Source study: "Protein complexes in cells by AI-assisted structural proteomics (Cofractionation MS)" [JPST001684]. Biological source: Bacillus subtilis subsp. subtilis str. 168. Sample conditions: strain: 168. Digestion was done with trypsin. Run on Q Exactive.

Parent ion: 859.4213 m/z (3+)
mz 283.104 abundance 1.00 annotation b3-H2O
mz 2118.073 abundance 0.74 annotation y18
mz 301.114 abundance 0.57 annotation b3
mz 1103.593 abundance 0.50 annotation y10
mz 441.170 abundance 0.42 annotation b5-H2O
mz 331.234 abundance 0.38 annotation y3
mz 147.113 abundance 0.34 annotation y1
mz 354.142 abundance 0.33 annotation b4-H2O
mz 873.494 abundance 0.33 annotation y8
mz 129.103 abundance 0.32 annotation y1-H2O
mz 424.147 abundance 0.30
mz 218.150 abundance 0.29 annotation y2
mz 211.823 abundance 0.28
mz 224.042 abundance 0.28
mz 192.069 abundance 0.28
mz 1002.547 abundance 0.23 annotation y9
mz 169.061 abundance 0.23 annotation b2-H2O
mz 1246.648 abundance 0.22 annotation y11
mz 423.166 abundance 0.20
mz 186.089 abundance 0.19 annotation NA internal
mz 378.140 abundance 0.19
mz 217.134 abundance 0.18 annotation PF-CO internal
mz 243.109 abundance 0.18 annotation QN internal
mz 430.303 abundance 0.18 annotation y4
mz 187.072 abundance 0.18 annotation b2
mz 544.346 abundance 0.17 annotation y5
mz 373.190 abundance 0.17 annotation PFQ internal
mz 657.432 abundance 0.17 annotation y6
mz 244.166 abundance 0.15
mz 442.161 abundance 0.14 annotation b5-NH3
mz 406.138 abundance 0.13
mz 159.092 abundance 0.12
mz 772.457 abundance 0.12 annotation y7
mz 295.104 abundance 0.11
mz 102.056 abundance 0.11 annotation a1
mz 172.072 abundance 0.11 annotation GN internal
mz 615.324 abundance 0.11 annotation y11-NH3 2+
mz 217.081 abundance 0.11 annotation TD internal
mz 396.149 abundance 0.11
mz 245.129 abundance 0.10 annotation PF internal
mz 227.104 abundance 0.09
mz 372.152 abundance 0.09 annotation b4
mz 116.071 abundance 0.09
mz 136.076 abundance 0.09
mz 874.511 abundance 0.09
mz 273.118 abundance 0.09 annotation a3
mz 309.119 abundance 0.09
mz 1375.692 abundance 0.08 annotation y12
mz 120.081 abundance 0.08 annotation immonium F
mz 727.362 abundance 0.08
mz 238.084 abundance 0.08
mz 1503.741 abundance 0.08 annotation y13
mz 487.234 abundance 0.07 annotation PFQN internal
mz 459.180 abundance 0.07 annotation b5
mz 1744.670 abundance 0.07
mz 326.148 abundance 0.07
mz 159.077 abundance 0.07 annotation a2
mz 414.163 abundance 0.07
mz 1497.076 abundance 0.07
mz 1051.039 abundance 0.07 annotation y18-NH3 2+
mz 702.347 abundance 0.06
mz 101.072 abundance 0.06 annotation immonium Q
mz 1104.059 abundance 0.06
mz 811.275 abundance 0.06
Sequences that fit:
  EGNASPFQNKQEE[Methyl]TETDLNVLAK: 80%
  EGNASPFQNKQE[Methyl]ETETDLNVLAK: 5%
Localization is not certain.
From protein: Uncharacterized protein YjoA (yjoA, O34334) | Location: 61-83 | Protein's organism: Bacillus subtilis | Neutral mass: 2575.242 Da